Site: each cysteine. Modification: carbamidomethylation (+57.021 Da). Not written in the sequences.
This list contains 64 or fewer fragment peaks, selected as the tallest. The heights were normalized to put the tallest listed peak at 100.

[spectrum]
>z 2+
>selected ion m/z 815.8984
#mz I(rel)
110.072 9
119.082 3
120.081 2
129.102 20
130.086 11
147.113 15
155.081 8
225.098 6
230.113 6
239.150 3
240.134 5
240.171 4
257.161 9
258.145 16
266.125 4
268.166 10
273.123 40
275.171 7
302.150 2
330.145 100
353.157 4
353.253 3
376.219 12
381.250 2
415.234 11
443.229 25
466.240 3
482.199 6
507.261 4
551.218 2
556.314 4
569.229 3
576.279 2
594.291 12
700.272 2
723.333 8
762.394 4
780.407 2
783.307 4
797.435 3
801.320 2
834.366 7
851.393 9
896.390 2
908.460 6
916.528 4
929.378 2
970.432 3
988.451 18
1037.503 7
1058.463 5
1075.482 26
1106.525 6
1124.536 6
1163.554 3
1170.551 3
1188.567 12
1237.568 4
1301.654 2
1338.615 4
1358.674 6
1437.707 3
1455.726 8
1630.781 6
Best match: [Formyl]-FPGLLSHQESMTQK
Match confidence: highly likely, 90%
Formula: C71H111N19O23S
Calculated monoisotopic mass: 1629.7821 Da
Bonds covered: 13 of 13
Explained peaks:
imm. H: 110.072
imm. F: 120.081
y1-H2O: 129.102
y1-NH3: 130.086
y1: 147.113
internal PG: 155.081
internal SH: 225.098
internal TQ: 230.113
y2-H2O: 257.161
y2-NH3: 258.145
internal HQ: 266.125
internal PGL: 268.166
b2: 273.123
y2: 275.171
a3: 302.150
b3: 330.145
internal SHQ: 353.157
y3: 376.219
internal PGLL: 381.250
a4: 415.234
b4: 443.229
internal LSHQ: 466.240
internal SHQE: 482.199
y4: 507.261
b5: 556.314
y5-H2O: 576.279
y5: 594.291
y6: 723.333
b7-H2O: 762.394
b7: 780.407
y7-NH3: 834.366
y7: 851.393
b8: 908.460
y8-H2O: 970.432
y8: 988.451
b9: 1037.503
y9-NH3: 1058.463
y9: 1075.482
b10-H2O: 1106.525
b10: 1124.536
y10-H2O: 1170.551
y10: 1188.567
b11-H2O: 1237.568
y11: 1301.654
b12-H2O: 1338.615
y12: 1358.674
y13-H2O: 1437.707
y13: 1455.726
precursor: 1630.781

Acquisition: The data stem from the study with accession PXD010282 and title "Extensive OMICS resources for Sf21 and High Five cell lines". The study covers Spodoptera frugiperda and Trichoplusia ni. Recorded for this sample: strain: Sf21; material: cells; extract: tryptic peptides, high pH reversed-phase prefractionated; method: MaxQuant Andromeda peak list, HCD FTMS. The sample was digested using trypsin. Charge deconvolution was applied to those fragments whose charge was readable.